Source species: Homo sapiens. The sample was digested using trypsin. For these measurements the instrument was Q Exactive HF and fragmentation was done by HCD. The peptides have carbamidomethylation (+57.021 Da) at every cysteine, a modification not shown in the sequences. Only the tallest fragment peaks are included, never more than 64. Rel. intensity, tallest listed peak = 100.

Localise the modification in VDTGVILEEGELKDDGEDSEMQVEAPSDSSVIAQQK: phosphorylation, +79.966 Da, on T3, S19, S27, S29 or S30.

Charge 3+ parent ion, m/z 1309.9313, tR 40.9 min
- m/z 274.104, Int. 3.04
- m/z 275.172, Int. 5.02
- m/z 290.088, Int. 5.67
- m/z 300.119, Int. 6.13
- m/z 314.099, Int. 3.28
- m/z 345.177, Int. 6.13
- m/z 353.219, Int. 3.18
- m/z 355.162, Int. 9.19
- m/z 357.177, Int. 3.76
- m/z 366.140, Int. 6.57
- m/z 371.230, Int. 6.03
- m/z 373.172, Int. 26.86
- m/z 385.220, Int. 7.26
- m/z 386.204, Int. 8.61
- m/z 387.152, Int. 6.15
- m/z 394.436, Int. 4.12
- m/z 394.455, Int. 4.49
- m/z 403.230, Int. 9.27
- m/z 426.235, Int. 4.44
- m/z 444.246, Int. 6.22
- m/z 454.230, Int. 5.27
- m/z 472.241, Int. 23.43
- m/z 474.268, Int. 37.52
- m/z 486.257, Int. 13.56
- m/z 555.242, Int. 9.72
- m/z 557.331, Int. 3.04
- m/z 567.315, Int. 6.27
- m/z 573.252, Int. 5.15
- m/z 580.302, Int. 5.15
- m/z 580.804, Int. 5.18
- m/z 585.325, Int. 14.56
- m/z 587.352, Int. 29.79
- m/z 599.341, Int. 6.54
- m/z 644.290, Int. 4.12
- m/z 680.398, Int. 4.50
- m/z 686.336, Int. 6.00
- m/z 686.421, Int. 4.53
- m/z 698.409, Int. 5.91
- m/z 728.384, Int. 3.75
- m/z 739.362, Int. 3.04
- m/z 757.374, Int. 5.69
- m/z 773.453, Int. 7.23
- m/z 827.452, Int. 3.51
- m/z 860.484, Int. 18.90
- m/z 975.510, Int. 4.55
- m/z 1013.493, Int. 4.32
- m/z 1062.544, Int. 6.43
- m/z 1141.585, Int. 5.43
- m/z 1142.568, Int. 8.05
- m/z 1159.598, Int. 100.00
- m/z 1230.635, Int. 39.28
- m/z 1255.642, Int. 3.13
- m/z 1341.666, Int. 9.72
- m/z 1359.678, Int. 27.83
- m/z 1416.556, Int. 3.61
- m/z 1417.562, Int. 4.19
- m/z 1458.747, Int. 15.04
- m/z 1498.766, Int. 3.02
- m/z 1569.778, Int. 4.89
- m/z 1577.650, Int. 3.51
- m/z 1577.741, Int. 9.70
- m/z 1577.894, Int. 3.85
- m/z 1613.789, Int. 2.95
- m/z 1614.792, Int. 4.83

When tested against y11 at 1159.598, y12 at 1230.635 and y13 at 1359.678, the placement at S19 holds and the placement at S27 does not. Putting the modification on S19 matches y11 at 1159.598, y12 at 1230.635 and y13 at 1359.678; putting it on S29 does not. Localization to S19 is in line with y11 at 1159.598, y12 at 1230.635 and y13 at 1359.678; localization to S30 is not. site: S19 | peptide: VDTGVILEEGELKDDGEDS[Phospho]EMQVEAPSDSSVIAQQK.

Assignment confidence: near certain, 98%
Assignments: 275.172: y2 | 403.230: y3 | 474.268: y4 | 587.352: y5 | 686.421: y6 | 773.453: y7 | 860.484: y8 | 975.510: y9 | 1062.544: y10 | 1159.598: y11 | 580.302: y11++ | 1230.635: y12 | 1359.678: y13 | 1458.747: y14 | 373.172: b4 | 472.241: b5 | 585.325: b6 | 698.409: b7 | 827.452: b8 | 1142.568: b11 | 1255.642: b12 | 1498.766: b14 | 1613.789: b15 | 385.220: y3-H2O | 386.204: y3-NH3 | 1141.585: y11-H2O | 1341.666: y13-H2O | 1569.778: y15-NH3 | 355.162: b4-H2O | 454.230: b5-H2O | 567.315: b6-H2O | 680.398: b7-H2O | 345.177: a4 | 444.246: a5 | 557.331: a6 | 274.104: internal-DTG | 300.119: internal-PSD | 353.219: internal-ELK-H2O | 357.177: internal-QVE | 371.230: internal-ELK | 387.152: internal-PSDS | 486.257: internal-ELKD | 573.252: internal-PSDSSV | 580.804: y11++ iso1 | 1614.792: b15 iso1